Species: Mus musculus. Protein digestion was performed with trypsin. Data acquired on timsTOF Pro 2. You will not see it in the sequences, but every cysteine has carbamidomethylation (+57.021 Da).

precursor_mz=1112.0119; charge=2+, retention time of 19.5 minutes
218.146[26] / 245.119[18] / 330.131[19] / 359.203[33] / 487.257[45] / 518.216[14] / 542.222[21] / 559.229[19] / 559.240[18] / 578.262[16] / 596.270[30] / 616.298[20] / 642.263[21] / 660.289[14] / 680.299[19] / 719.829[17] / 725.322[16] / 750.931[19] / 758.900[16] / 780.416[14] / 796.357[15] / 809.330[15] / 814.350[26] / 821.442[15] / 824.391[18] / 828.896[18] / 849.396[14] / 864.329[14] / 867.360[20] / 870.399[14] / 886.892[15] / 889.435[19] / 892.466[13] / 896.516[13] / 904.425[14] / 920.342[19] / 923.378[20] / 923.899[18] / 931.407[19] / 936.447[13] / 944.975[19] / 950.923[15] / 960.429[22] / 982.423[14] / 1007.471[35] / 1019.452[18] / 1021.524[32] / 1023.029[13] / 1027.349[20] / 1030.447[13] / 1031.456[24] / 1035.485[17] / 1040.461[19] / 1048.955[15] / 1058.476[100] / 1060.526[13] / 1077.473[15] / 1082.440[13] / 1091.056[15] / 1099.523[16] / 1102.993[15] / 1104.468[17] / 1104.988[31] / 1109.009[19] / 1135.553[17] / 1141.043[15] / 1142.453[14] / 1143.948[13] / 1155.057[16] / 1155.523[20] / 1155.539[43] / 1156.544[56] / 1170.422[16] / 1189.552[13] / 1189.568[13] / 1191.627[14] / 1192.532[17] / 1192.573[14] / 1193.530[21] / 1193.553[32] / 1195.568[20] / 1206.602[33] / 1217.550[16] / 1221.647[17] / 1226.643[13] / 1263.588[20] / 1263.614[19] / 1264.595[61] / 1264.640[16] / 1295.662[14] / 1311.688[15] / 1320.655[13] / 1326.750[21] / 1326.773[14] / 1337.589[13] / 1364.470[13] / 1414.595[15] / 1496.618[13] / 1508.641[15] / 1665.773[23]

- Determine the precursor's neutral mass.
  Result 2222.009 Da; calc: (m/z − 1.00728) × 2.

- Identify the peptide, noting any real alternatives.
  EAEASATTAQAGGADYLEQPSR, very high

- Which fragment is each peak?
  330.131 b3, 359.203 y3, 487.257 y4, 559.240 b6, 616.298 y5, 642.263 b7-H2O, 660.289 b7, 814.350 b9-H2O, 824.391 y16-NH3^2, 892.466 y7, 960.429 b10, 1007.471 y8, 1031.456 b11, 1060.526 y9-H2O, 1102.993 parent-H2O^2, 1135.553 y10, 1192.573 y11, 1263.588 y12

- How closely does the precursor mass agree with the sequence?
  Taking 1112.0116 as the calculated m/z, the error equals +0.2 ppm.

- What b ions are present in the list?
  b3, b6, b7, b10 and b11.